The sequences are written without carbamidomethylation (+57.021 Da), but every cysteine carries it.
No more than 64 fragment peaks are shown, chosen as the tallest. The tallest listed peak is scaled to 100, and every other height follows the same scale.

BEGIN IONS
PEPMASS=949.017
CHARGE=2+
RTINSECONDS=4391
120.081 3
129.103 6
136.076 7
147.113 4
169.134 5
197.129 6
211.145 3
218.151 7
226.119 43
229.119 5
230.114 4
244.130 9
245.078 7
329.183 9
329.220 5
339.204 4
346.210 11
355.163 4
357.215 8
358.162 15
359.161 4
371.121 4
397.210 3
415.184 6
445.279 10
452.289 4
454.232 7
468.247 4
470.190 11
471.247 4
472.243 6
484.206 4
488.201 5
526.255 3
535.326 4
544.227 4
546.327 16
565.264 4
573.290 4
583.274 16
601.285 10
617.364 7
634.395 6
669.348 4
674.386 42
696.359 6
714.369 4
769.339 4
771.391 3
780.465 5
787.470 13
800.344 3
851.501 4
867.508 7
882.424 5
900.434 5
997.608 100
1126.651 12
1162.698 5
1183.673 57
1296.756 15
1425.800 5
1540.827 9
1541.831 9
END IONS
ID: GSVIDELGEPLIGATVQAK
Match probability: 99%
Other possibilities: none
Chemical formula: C83H141N21O29
Theoretical neutral mass: 1896.0204 Da
Backbone bonds with an ion: 15 of 18
Explained peaks: y10 at 997.608; y12 at 1183.673; b3-H2O at 226.119; y7 at 674.386; y5 at 546.327; b6-H2O at 583.274; y13 at 1296.756; IDE internal at 358.162; y8 at 787.470; y11 at 1126.651; y3 at 346.210; b6 at 601.285; y4 at 445.279; y3-NH3 at 329.183; y15+i at 1541.831; b3 at 244.130; y15 at 1540.827; b4 at 357.215; y2 at 218.151; b5-H2O at 454.232; y6 at 617.364; DE internal at 245.078; DELG internal at 415.184; y1-H2O at 129.103; b5 at 472.243; b7-H2O at 696.359; b9-H2O at 882.424; y14 at 1425.800; ID internal at 229.119; a4 at 329.220; b9 at 900.434; y1 at 147.113; b7 at 714.369; IDEL internal at 471.247; b4-H2O at 339.204; PLIGA internal at 452.289; a6 at 573.290; GAT internal at 230.114; PL internal at 211.145; LGEP internal at 397.210; b8 at 771.391

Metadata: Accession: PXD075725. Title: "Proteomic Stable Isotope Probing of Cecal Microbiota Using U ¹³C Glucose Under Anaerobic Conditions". Conditions of this sample: organism: mouse cecal microbiota; treatment: 100% U-13C glucose labelling; medium: deoxygenated M9 medium with 0.3 g/L sodium thioglycolate; setting: anaerobic incubation. enzyme=trypsin. MS2 spectra: HCD, acquired on Orbitrap Fusion Lumos.